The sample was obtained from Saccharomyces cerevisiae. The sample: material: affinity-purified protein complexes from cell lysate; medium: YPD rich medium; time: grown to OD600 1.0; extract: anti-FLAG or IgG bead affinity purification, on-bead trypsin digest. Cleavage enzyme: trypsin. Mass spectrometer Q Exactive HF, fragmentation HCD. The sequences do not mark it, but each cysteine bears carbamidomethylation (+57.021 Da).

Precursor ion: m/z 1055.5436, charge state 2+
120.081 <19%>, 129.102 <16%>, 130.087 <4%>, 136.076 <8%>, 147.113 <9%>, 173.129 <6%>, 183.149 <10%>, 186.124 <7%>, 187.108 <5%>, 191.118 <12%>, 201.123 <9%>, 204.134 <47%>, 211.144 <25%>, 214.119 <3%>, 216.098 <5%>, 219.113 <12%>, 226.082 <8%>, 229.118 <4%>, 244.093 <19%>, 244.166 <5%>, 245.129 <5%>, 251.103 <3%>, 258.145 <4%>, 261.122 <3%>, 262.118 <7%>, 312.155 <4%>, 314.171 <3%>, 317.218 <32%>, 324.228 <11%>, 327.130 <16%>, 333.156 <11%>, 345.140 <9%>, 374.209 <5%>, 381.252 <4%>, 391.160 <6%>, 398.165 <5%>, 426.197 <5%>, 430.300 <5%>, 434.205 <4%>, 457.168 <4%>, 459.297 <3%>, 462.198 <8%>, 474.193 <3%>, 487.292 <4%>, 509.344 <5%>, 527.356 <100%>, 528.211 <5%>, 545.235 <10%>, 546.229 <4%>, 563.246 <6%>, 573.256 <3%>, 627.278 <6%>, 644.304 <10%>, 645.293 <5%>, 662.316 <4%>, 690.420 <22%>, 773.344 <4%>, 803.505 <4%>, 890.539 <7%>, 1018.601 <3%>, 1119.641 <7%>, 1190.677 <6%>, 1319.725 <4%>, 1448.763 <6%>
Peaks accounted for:
120.081	F immonium
129.102	y_1-H2O
130.087	y_1-NH3
136.076	Y immonium
147.113	y_1
173.129	int(TV-CO)
183.149	int(PL-CO)
186.124	y_2-H2O
187.108	y_2-NH3
191.118	a_2
201.123	int(TV)
204.134	y_2
211.144	int(PL)
216.098	int(QS)
219.113	b_2
226.082	int(NE-H2O)
229.118	int(VE)
244.093	int(NE)
261.122	int(YP)
262.118	int(FN)
317.218	y_3
324.228	int(PLI)
327.130	int(NET-H2O)
333.156	b_3
345.140	int(NET)
374.209	int(LYP)
381.252	int(PLIG)
391.160	int(FNE)
430.300	y_4
434.205	a_4
462.198	b_4
487.292	int(LYPL)
527.356	y_5
545.235	b_5-H2O
563.246	b_5
644.304	b_6-H2O
645.293	b_6-NH3
662.316	b_6
690.420	y_6
773.344	b_7-H2O
803.505	y_7
890.539	y_8
1018.601	y_9
1119.641	y_10
1190.677	y_11
1319.725	y_12
1448.763	y_13
Proposed sequence: AFNETVEEATQSLYPLIGK - 99%
PTMs: none | Elemental formula: C95H148N22O32 | Theoretical neutral mass: 2109.0630 Da | Mass error: +4.6 ppm | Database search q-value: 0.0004 | Residues whose order the peaks leave open: A1-F2